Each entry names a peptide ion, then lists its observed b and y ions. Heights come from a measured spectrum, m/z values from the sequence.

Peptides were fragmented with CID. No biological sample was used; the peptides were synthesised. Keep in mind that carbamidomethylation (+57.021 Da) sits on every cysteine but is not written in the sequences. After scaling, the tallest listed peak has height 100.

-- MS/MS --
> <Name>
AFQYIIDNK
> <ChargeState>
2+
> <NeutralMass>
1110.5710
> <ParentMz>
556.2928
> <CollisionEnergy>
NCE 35
  m/z 765.414 int 100 label y6
  m/z 736.403 int 56 label b6
  m/z 623.319 int 55 label b5
  m/z 447.240 int 54 label y7++
  m/z 893.473 int 54 label y7
  m/z 489.267 int 53 label y4
  m/z 376.183 int 49 label y3
  m/z 602.351 int 44 label y5
  m/z 510.235 int 34 label b4
  m/z 347.171 int 30 label b3
  m/z 851.430 int 28 label b7
  m/z 520.774 int 23 label y8++
  m/z 261.156 int 22 label y2
  m/z 219.113 int 16 label b2
  m/z 965.473 int 8 label b8
  m/z 245.137 int 5 label y4++
  m/z 301.679 int 2 label y5++
  m/z 383.211 int 2 label y6++

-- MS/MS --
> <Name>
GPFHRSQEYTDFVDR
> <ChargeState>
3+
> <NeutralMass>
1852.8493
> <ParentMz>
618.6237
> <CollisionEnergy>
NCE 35
  m/z 776.861 int 100 label y12++
  m/z 850.395 int 78 label y13++
  m/z 551.757 int 69 label b9++
  m/z 651.310 int 54 label y5
  m/z 659.794 int 51 label b11++
  m/z 752.357 int 51 label y6
  m/z 536.283 int 50 label y4
  m/z 470.225 int 46 label b8++
  m/z 708.331 int 43 label y11++
  m/z 840.376 int 42 label b14++
  m/z 602.281 int 36 label b10++
  m/z 915.421 int 28 label y7
  m/z 405.704 int 16 label b7++
  m/z 733.328 int 16 label b12++
  m/z 782.863 int 11 label b13++
  m/z 389.214 int 10 label y3
  m/z 1044.463 int 9 label y8
  m/z 939.443 int 8 label b8
  m/z 439.209 int 7 label b4
  m/z 595.310 int 6 label b5
  m/z 810.401 int 5 label b7
  m/z 290.146 int 4 label y2
  m/z 302.150 int 3 label b3
  m/z 341.675 int 3 label b6++
  m/z 682.342 int 3 label b6
  m/z 1102.506 int 3 label b9
  m/z 175.119 int 2 label y1
  m/z 298.159 int 2 label b5++
  m/z 458.214 int 2 label y7++
  m/z 522.735 int 2 label y8++
  m/z 586.765 int 2 label y9++
  m/z 1259.554 int 2 label y10
  m/z 376.682 int 1 label y6++
  m/z 898.921 int 1 label y14++

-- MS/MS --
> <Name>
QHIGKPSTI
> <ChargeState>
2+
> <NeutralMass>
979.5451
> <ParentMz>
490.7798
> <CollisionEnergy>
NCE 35
  m/z 602.351 int 100 label y6
  m/z 715.435 int 80 label y7
  m/z 417.234 int 58 label y4
  m/z 379.209 int 21 label b3
  m/z 266.125 int 16 label b2
  m/z 426.751 int 12 label y8++
  m/z 425.233 int 10 label b8++
  m/z 545.329 int 9 label y5
  m/z 564.325 int 5 label b5
  m/z 233.150 int 4 label y2
  m/z 436.230 int 2 label b4
  m/z 852.494 int 2 label y8

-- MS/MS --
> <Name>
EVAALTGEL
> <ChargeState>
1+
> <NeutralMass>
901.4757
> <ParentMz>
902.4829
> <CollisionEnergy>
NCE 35
  m/z 771.388 int 100 label b8
  m/z 585.324 int 21 label b6
  m/z 484.277 int 16 label b5
  m/z 642.346 int 16 label b7
  m/z 674.372 int 15 label y7
  m/z 532.298 int 14 label y5
  m/z 603.335 int 13 label y6
  m/z 419.214 int 6 label y4
  m/z 371.193 int 2 label b4

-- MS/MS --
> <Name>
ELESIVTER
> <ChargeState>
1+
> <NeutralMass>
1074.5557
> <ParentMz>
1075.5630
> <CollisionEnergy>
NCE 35
  m/z 704.394 int 100 label y6
  m/z 946.520 int 59 label y8
  m/z 617.362 int 8 label y5
  m/z 833.436 int 8 label y7
  m/z 504.278 int 7 label y4
  m/z 405.209 int 4 label y3
  m/z 572.293 int 4 label b5
  m/z 671.361 int 4 label b6
  m/z 372.177 int 3 label b3
  m/z 459.209 int 2 label b4

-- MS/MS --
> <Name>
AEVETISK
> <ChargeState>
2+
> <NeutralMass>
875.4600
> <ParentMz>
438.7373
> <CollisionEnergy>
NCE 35
  m/z 676.388 int 100 label y6
  m/z 201.087 int 42 label b2
  m/z 577.319 int 26 label y5
  m/z 300.155 int 8 label b3
  m/z 448.277 int 6 label y4
  m/z 234.145 int 4 label y2
  m/z 338.697 int 4 label y6++
  m/z 429.198 int 3 label b4
  m/z 403.219 int 2 label y7++
  m/z 643.330 int 2 label b6
  m/z 347.229 int 1 label y3
  m/z 730.362 int 1 label b7
  m/z 805.430 int 1 label y7

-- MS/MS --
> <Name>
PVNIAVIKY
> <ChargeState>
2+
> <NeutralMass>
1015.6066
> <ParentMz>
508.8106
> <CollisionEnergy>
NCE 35
  m/z 707.445 int 100 label b7
  m/z 820.493 int 99 label y7
  m/z 594.361 int 83 label b6
  m/z 835.540 int 62 label b8
  m/z 593.366 int 55 label y5
  m/z 310.176 int 54 label y2
  m/z 418.274 int 51 label b8++
  m/z 311.171 int 42 label b3
  m/z 182.081 int 38 label y1
  m/z 424.255 int 37 label b4
  m/z 423.260 int 32 label y3
  m/z 495.293 int 28 label b5
  m/z 197.128 int 26 label b2
  m/z 706.450 int 20 label y6
  m/z 522.329 int 16 label y4
  m/z 919.561 int 10 label y8
  m/z 261.668 int 5 label y4++
  m/z 410.750 int 1 label y7++

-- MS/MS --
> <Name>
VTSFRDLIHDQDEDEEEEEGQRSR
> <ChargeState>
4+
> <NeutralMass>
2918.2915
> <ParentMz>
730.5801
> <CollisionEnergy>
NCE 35
  m/z 925.867 int 100 label y15++
  m/z 663.267 int 82 label y16+++
  m/z 932.520 int 48 label b8
  m/z 907.066 int 47 label y22+++
  m/z 706.352 int 32 label b6
  m/z 965.427 int 30 label b16++
  m/z 624.776 int 28 label y10++
  m/z 714.349 int 27 label b12++
  m/z 746.811 int 27 label y12++
  m/z 804.324 int 26 label y13++
  m/z 994.397 int 26 label y16++
  m/z 940.748 int 25 label y23+++
  m/z 836.384 int 24 label b14++
  m/z 868.354 int 23 label y14++
  m/z 900.905 int 20 label b15++
  m/z 990.460 int 20 label y8
  m/z 592.807 int 19 label b10++
  m/z 819.436 int 19 label b7
  m/z 700.962 int 16 label y17+++
  m/z 431.212 int 15 label y7++
  m/z 535.293 int 15 label b9++
  m/z 560.255 int 15 label y9++
  m/z 656.836 int 15 label b11++
  m/z 682.290 int 15 label y11++
  m/z 495.734 int 13 label y8++
  m/z 878.055 int 12 label y21+++
  m/z 366.691 int 11 label y6++
  m/z 686.968 int 11 label b17+++
  m/z 603.332 int 10 label y5
  m/z 643.954 int 10 label b16+++
  m/z 617.581 int 9 label y15+++
  m/z 886.723 int 9 label b22+++
  m/z 600.939 int 8 label b15+++
  m/z 915.734 int 8 label b23+++
  m/z 302.170 int 7 label y5++
  m/z 861.417 int 7 label y7
  m/z 1029.948 int 7 label b17++
  m/z 778.871 int 6 label b13++
  m/z 1094.469 int 6 label b18++
  m/z 738.656 int 5 label y18+++
  m/z 829.032 int 5 label y20+++
  m/z 1158.991 int 5 label b19++
  m/z 579.238 int 4 label y14+++
  m/z 776.999 int 4 label y19+++
  m/z 792.003 int 4 label b20+++
  m/z 1069.579 int 4 label b9
  m/z 1107.481 int 4 label y18++
  m/z 244.796 int 3 label y6+++
  m/z 262.151 int 3 label y2
  m/z 357.198 int 3 label b9+++
  m/z 410.222 int 3 label b7++
  m/z 455.196 int 3 label y11+++
  m/z 591.325 int 3 label b5
  m/z 834.690 int 3 label b21+++
  m/z 373.839 int 2 label y9+++
  m/z 416.853 int 2 label y10+++
  m/z 435.224 int 2 label b4
  m/z 438.226 int 2 label b11+++
  m/z 476.569 int 2 label b12+++
  m/z 498.210 int 2 label y12+++
  m/z 519.583 int 2 label b13+++
  m/z 536.552 int 2 label y13+++
  m/z 546.311 int 2 label y4
  m/z 557.925 int 2 label b14+++
  m/z 772.996 int 2 label b19+++
  m/z 1050.939 int 2 label y17++
  m/z 1184.606 int 2 label b10
  m/z 1248.545 int 2 label y10
  m/z 418.252 int 1 label y3
  m/z 466.764 int 1 label b8++

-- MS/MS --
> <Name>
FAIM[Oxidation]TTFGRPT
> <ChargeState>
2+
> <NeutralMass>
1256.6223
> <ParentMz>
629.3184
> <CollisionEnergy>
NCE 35
  m/z 1041.519 int 100 label b9
  m/z 520.266 int 74 label y9++
  m/z 577.309 int 61 label y5
  m/z 779.405 int 60 label y7
  m/z 430.241 int 53 label y4
  m/z 926.440 int 47 label y8
  m/z 678.357 int 41 label y6
  m/z 521.263 int 33 label b9++
  m/z 217.118 int 31 label y2
  m/z 479.232 int 22 label b4
  m/z 569.789 int 21 label b10++
  m/z 828.396 int 16 label b7
  m/z 580.280 int 14 label b5
  m/z 332.197 int 13 label b3
  m/z 373.219 int 13 label y3
  m/z 219.113 int 12 label b2
  m/z 681.328 int 11 label b6
  m/z 555.784 int 10 label y10++
  m/z 1039.524 int 9 label y9
  m/z 885.417 int 6 label b8
  m/z 463.724 int 4 label y8++
  m/z 1110.561 int 2 label y10
  m/z 390.206 int 1 label y7++

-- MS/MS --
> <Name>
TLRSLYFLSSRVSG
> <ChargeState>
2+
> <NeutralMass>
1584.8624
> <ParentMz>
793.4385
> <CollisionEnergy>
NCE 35
  m/z 662.872 int 100 label b11++
  m/z 1015.521 int 73 label y9
  m/z 1215.637 int 71 label y11
  m/z 994.572 int 61 label b8
  m/z 755.922 int 54 label b13++
  m/z 852.457 int 54 label y8
  m/z 734.420 int 44 label b6
  m/z 686.373 int 39 label y12++
  m/z 705.389 int 39 label y7
  m/z 592.305 int 34 label y6
  m/z 881.488 int 29 label b7
  m/z 571.356 int 27 label b5
  m/z 742.915 int 27 label y13++
  m/z 1128.605 int 27 label y10
  m/z 712.406 int 17 label b12++
  m/z 1081.604 int 17 label b9
  m/z 371.240 int 15 label b3
  m/z 458.272 int 10 label b4
  m/z 505.273 int 10 label y5
  m/z 1168.636 int 10 label b10
  m/z 441.248 int 7 label b7++
  m/z 418.241 int 5 label y4
  m/z 508.264 int 5 label y9++
  m/z 541.306 int 5 label b9++
  m/z 497.790 int 2 label b8++

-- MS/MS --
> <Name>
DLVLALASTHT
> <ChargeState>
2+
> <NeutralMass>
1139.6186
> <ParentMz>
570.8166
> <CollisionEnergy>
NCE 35
  m/z 512.308 int 100 label b5
  m/z 696.429 int 95 label b7
  m/z 511.287 int 93 label b10++
  m/z 445.204 int 67 label y4
  m/z 1021.568 int 67 label b10
  m/z 516.241 int 47 label y5
  m/z 813.446 int 39 label y8
  m/z 625.392 int 33 label b6
  m/z 700.362 int 32 label y7
  m/z 629.325 int 30 label y6
  m/z 328.187 int 25 label b3
  m/z 513.303 int 23 label y10++
  m/z 441.271 int 21 label b4
  m/z 456.761 int 19 label y9++
  m/z 783.461 int 18 label b8
  m/z 229.118 int 14 label b2
  m/z 912.515 int 14 label y9
  m/z 358.172 int 12 label y3
  m/z 257.124 int 7 label y2
  m/z 407.227 int 4 label y8++
  m/z 884.509 int 4 label b9

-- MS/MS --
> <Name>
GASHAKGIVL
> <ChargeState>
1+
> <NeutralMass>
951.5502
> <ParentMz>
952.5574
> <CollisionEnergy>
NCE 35
  m/z 821.463 int 100 label b9
  m/z 722.394 int 71 label b8
  m/z 424.194 int 17 label b5
  m/z 552.289 int 15 label b6
  m/z 824.499 int 11 label y8
  m/z 529.371 int 10 label y5
  m/z 609.310 int 6 label b7
  m/z 600.408 int 5 label y6
  m/z 737.467 int 5 label y7
  m/z 353.157 int 3 label b4